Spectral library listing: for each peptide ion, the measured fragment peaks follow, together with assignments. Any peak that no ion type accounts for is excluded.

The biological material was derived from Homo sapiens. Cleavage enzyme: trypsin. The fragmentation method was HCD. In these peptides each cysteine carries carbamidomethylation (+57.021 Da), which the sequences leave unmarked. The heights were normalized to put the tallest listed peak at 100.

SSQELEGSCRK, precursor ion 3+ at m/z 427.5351
101.072	66	immonium Q
102.056	100	immonium E
112.087	18	immonium R-NH3
129.103	75	y_1-H2O
130.087	41	y_1-NH3
147.077	98	a_2
147.113	76	y_1
157.061	10	b_2-H2O
175.072	45	b_2
285.120	8	b_3-H2O
304.154	44	y_5²⁺
327.130	7	int. SQE-H2O
345.139	11	int. SQE
359.669	37	y_6-H2O²⁺
368.674	20	y_6²⁺
425.218	31	y_7²⁺
480.731	52	y_8-H2O²⁺
489.739	33	y_8²⁺
544.762	46	y_9-H2O²⁺
545.256	94	b_5
550.281	14	y_4
553.766	14	y_9²⁺
588.276	8	y_10-H2O²⁺
589.288	16	y_5-H2O
597.281	20	y_10²⁺
607.299	92	y_5
718.335	30	y_6-H2O
736.342	59	y_6
849.422	29	y_7
978.467	11	y_8
Reliability: 99%

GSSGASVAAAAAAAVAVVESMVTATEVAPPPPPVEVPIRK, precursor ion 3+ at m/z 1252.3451
342.142	4	b_5-H2O
360.153	4	b_5
429.174	3	b_6-H2O
513.351	6	y_4
528.242	7	b_7-H2O
546.250	3	b_7
566.350	3	y_10²⁺
566.851	4	y_10²⁺ isotope
599.276	7	b_8-H2O
612.419	3	y_5
614.879	2	y_11²⁺
617.292	4	b_8
663.401	8	y_12²⁺
670.313	7	b_9-H2O
688.323	4	b_9
741.348	6	b_10-H2O
759.367	5	b_10
812.392	5	b_11-H2O
830.402	4	b_11
883.432	3	b_12-H2O
901.445	3	b_12
954.481	3	b_13-H2O
972.481	3	b_13
1025.515	2	b_14-H2O
1034.630	5	y_9
1131.693	8	y_10
1195.599	2	b_16-H2O
1213.630	2	b_16
1228.744	13	y_11
1312.696	2	b_17
1325.798	100	y_12
1356.752	2	y_26²⁺
1357.242	4	y_26²⁺ isotope
1392.277	2	y_27²⁺
1392.778	5	y_27²⁺ isotope
1396.836	22	y_13
1427.796	3	y_28²⁺
1428.295	9	y_28²⁺ isotope
1463.315	3	y_29²⁺
1463.817	9	y_29²⁺ isotope
1495.902	7	y_14
1498.837	4	y_30²⁺
1499.333	10	y_30²⁺ isotope
1534.364	3	y_31²⁺
1569.865	4	y_32²⁺
1570.371	10	y_32²⁺ isotope
1605.389	6	y_33²⁺
1605.884	16	y_33²⁺ isotope
1624.941	5	y_15
1725.995	6	y_16
1797.037	4	y_17
1898.091	9	y_18
1997.156	4	y_19
Reliability: 99%

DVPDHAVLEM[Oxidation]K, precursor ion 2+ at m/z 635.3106
102.056	29	immonium E
110.072	51	immonium H
129.103	100	y_1-H2O
130.087	30	y_1-NH3
147.113	56	y_1
187.108	83	a_2
215.104	11	b_2
230.150	21	y_2-CH4SO
277.119	6	y_2-NH3
294.148	31	y_2
350.148	11	int. PDH
390.224	14	y_7-CH4SO²⁺
421.184	11	int. PDHA
422.226	33	y_7²⁺
479.736	8	y_8²⁺
496.268	48	y_9-CH4SO²⁺
519.262	19	y_9-H2O²⁺
520.252	15	int. PDHAV
528.265	77	y_9²⁺
536.279	13	y_4
577.795	8	y_10²⁺
617.272	6	b_6-H2O
633.338	11	int. PDHAVL
642.384	10	y_6-CH4SO
706.385	15	y_6
734.350	10	b_7
843.442	11	y_7
976.474	7	b_9
991.517	12	y_9-CH4SO
1055.518	15	y_9
Reliability: 99%